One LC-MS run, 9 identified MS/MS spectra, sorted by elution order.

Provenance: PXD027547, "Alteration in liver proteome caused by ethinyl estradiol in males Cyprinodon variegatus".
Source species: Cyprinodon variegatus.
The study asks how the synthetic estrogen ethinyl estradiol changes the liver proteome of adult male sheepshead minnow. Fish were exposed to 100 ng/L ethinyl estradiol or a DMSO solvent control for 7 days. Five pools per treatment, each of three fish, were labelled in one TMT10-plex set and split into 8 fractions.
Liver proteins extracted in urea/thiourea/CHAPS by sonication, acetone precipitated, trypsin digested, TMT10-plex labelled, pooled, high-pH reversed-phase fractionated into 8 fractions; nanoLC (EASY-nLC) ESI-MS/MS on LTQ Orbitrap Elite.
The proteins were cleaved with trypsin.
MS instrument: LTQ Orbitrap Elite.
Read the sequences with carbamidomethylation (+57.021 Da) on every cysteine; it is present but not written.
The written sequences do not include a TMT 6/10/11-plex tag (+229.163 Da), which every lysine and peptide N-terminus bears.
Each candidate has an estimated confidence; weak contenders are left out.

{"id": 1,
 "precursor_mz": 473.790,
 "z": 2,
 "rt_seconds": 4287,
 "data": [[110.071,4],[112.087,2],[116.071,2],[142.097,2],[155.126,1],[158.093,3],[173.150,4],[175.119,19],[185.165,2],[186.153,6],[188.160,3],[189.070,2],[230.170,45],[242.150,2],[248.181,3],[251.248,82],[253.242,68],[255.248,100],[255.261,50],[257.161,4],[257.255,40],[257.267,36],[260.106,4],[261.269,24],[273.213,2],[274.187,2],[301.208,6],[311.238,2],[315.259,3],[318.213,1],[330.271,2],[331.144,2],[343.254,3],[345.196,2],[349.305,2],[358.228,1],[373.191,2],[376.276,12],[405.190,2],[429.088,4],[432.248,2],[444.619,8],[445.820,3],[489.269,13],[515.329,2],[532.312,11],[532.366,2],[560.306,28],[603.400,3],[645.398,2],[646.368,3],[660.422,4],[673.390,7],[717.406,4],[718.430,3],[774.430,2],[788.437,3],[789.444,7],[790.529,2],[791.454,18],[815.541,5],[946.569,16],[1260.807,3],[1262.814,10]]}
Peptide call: AMGAIVR, 0.90
Precursor neutral mass: 945.565 Da
Stretches of unproven order: none
Ion assignments:
ion	m/z
imm(R-NH3)	112.09
y1-NH3	158.09
y1	175.12
cleaved tag	230.17
y2-NH3	257.16
a1	273.21
y2	274.19
b1	301.21
b2	432.25
b3	489.27
y5	515.33
a4	532.31
b4	560.31
a5	645.40
y6	646.37
b5	673.39
precursor	946.57

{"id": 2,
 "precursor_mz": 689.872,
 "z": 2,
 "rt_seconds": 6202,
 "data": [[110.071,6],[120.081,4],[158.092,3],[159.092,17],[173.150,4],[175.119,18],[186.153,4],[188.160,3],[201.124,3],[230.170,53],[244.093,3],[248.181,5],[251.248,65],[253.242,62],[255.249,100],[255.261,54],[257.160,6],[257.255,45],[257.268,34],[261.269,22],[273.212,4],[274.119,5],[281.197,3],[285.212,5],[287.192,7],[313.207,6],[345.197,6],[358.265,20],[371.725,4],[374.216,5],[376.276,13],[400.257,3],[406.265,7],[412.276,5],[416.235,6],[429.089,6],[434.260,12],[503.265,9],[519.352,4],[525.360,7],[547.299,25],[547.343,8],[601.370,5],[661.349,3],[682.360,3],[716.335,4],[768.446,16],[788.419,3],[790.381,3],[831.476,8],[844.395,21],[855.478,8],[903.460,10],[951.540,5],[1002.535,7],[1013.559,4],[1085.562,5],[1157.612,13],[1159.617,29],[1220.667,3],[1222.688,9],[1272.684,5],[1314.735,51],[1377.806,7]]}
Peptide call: M(+15.99)VLQDSWVR, 0.90
Precursor neutral mass: 1377.729 Da
Stretches of unproven order: Q4-D5, S6-V8
Ion assignments:
ion	m/z
y1-NH3	158.09
imm(W)	159.09
y1	175.12
cleaved tag	230.17
y2-NH3	257.16
b2-CH4SO	412.28
b3-CH4SO	525.36
y4	547.30
b5-CH4SO	768.45
y6	790.38
b6-CH4SO	855.48
y7	903.46
y8	1002.54

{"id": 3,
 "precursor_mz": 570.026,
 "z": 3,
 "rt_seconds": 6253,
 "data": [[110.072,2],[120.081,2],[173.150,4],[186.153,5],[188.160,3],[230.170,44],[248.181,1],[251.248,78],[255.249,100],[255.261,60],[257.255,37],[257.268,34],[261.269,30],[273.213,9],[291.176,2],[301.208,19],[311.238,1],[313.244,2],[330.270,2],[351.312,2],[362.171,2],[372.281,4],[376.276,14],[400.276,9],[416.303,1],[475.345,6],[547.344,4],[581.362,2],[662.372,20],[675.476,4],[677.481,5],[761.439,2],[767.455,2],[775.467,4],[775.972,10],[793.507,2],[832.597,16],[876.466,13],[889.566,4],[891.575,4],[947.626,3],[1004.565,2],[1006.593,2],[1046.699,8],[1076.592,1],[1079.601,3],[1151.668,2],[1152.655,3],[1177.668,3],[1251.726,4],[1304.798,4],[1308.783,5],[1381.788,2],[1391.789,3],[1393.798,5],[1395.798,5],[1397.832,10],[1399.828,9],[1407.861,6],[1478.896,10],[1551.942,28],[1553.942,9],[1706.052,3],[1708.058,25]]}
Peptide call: AVFDVDKVK, 0.99
Precursor neutral mass: 1707.056 Da
Stretches of unproven order: none
Ion assignments:
ion	m/z
imm(F)	120.08
cleaved tag	230.17
a1	273.21
b1	301.21
a2	372.28
y1	376.28
b2	400.28
y2	475.35
b3	547.34
y6(2+)	581.36
b4	662.37
b5	761.44
y3	832.60
b6	876.47
y4	947.63
y5	1046.70
y7	1308.78
y8	1407.86
precursor	1708.06

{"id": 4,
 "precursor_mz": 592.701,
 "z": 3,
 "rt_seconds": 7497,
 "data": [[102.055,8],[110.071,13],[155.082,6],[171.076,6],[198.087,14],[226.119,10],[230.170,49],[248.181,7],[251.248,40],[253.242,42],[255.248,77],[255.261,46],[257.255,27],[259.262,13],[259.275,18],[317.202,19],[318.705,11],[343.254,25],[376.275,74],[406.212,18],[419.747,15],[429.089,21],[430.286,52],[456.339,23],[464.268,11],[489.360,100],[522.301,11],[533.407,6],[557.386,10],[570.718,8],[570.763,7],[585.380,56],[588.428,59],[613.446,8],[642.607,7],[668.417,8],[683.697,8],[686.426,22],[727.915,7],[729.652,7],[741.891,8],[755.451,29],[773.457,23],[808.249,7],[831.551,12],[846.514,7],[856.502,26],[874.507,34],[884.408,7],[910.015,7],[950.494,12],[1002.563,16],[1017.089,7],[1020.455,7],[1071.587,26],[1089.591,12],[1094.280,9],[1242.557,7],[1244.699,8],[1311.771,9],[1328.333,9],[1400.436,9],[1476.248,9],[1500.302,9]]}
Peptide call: LIETSTAGSVVLK, 0.99
Precursor neutral mass: 1775.081 Da
Stretches of unproven order: none
Ion assignments:
ion	m/z
imm(E)	102.06
cleaved tag	230.17
b1	343.25
y1	376.28
b2	456.34
y2	489.36
a3	557.39
b3	585.38
y3	588.43
b4-H2O	668.42
b4	686.43
b5-H2O	755.45
b5	773.46
y6	831.55
a6	846.51
b6-H2O	856.50
b6	874.51
b8	1002.56
b9-H2O	1071.59
b9	1089.59

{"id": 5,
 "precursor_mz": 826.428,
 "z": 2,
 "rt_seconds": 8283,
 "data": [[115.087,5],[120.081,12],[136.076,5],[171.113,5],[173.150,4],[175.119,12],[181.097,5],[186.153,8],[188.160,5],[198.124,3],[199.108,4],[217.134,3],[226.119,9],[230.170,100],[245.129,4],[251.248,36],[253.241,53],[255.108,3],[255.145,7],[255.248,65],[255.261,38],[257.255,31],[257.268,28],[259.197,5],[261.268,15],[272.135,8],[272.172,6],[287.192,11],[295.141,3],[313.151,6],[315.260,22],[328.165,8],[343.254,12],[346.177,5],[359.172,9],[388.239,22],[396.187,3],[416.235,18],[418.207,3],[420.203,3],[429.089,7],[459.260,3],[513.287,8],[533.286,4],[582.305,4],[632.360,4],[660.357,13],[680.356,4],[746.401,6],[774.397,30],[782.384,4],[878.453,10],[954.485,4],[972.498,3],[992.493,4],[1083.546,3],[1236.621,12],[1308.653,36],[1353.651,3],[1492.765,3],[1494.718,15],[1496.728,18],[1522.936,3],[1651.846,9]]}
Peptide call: GEPFNPTFLMNR, 0.99
Precursor neutral mass: 1650.841 Da
Stretches of unproven order: P6-T7, M10-N11
Ion assignments:
ion	m/z
imm(F)	120.08
y1	175.12
cleaved tag	230.17
a1	259.20
y2-NH3	272.14
b1	287.19
int(NPT-H2O)	295.14
int(NPT)	313.15
int(PTF-H2O)	328.17
int(PTF)	346.18
int(PFN)	359.17
a2	388.24
b2	416.24
y3	420.20
int(PTFL)	459.26
b3	513.29
y4	533.29
a4	632.36
b4	660.36
y5	680.36
a5	746.40
b5	774.40
y7	878.45
b7-H2O	954.49
b7	972.50
y8	992.49
y10	1236.62
precursor	1651.85

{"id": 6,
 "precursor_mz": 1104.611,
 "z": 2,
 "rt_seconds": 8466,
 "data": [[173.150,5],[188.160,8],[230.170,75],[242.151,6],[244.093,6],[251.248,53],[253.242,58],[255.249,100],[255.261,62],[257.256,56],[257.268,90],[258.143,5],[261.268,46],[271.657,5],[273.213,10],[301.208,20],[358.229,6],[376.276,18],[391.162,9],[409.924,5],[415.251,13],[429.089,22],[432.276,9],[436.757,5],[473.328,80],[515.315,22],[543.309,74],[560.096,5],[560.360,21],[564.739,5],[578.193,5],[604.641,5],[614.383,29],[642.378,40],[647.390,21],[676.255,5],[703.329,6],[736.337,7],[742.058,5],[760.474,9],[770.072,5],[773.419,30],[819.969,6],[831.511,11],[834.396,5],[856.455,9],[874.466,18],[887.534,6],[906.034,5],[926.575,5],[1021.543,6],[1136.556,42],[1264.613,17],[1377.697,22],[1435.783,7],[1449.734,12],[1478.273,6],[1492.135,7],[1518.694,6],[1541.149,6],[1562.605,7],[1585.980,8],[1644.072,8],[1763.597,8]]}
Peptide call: AGGQVMTFDQLALSSPK, 0.99
Precursor neutral mass: 2207.207 Da
Stretches of unproven order: none
Ion assignments:
ion	m/z
cleaved tag	230.17
a1	273.21
b1	301.21
b2	358.23
y1	376.28
int(FDQ)	391.16
b3	415.25
y2	473.33
a4	515.32
b4	543.31
y3	560.36
a5	614.38
b5	642.38
y4	647.39
y5	760.47
b6	773.42
y6	831.51
b7-H2O	856.46
b7	874.47
y7-H2O	926.58
b8	1021.54
b9	1136.56
b10	1264.61
b11	1377.70
y11	1435.78

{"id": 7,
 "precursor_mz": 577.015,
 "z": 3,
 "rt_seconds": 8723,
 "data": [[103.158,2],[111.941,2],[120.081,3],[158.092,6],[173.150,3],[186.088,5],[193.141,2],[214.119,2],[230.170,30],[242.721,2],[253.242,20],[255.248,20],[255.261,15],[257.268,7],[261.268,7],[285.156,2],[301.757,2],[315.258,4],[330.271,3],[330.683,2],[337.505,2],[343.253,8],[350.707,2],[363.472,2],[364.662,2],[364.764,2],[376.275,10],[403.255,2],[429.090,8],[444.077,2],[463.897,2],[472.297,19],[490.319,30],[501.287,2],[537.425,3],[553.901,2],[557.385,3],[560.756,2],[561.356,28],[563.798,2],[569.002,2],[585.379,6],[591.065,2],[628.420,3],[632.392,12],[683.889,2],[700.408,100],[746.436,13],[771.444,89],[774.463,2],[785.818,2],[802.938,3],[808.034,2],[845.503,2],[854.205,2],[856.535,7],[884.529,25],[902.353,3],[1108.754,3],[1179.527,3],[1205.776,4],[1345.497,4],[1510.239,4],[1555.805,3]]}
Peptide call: LEIDAIVNAANK, 0.99
Precursor neutral mass: 1728.023 Da
Stretches of unproven order: none
Ion assignments:
ion	m/z
int(NA-CO)	158.09
int(NA)	186.09
int(VN)	214.12
cleaved tag	230.17
int(VNA)	285.16
a1	315.26
b1	343.25
y1	376.28
b2	472.30
y2	490.32
a3	557.39
y3	561.36
b3	585.38
y4	632.39
b4	700.41
y5	746.44
b5	771.44
y6	845.50
a6	856.54
b6	884.53

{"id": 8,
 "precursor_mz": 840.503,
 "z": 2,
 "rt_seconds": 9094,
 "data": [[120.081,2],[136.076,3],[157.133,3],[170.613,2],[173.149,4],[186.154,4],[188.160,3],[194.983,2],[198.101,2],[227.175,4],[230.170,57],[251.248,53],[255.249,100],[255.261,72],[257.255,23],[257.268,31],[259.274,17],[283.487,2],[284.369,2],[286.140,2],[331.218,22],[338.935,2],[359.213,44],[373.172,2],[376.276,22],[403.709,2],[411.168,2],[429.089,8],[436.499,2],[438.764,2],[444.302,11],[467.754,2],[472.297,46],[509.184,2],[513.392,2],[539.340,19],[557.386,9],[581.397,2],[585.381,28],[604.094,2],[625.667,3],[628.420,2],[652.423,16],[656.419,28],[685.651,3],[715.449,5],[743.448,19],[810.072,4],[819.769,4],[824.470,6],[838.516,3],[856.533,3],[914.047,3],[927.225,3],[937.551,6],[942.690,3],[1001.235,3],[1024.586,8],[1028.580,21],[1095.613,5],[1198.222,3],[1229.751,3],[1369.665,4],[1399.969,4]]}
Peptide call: ELIASLGDIYK, 0.99
Precursor neutral mass: 1678.991 Da
Stretches of unproven order: G7-D8
Ion assignments:
ion	m/z
imm(Y)	136.08
int(LI)	227.18
cleaved tag	230.17
int(LGD)	286.14
a1	331.22
b1	359.21
int(SLGD)	373.17
y1	376.28
a2	444.30
b2	472.30
y2	539.34
a3	557.39
b3	585.38
a4	628.42
y3	652.42
b4	656.42
a5	715.45
b5	743.45
y5	824.47
b6-H2O	838.52
b6	856.53
y6	937.55
y7	1024.59
b8	1028.58
y8	1095.61

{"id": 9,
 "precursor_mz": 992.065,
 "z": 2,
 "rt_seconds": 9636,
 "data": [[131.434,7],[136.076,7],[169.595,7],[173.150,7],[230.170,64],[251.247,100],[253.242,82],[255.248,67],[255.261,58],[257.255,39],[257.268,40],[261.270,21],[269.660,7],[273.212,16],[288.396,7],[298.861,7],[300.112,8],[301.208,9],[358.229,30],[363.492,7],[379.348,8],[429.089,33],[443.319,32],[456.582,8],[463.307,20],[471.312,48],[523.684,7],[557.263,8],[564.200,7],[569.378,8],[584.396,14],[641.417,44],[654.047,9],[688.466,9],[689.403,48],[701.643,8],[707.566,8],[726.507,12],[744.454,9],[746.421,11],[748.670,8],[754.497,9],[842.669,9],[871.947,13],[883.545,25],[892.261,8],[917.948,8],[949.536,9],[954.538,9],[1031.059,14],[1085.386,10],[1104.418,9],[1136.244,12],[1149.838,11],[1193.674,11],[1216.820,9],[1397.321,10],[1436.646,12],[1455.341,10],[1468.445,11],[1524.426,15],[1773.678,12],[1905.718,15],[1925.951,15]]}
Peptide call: AGLLGLEFYTPESK, 0.99
Precursor neutral mass: 1982.115 Da
Stretches of unproven order: F8-Y9, P11-E12, S13-K14
Ion assignments:
ion	m/z
imm(Y)	136.08
cleaved tag	230.17
a1	273.21
b1	301.21
b2	358.23
a3	443.32
y2	463.31
b3	471.31
b4	584.40
b5	641.42
y4	689.40
a6	726.51
b6	754.50
b7	883.55
b9	1193.67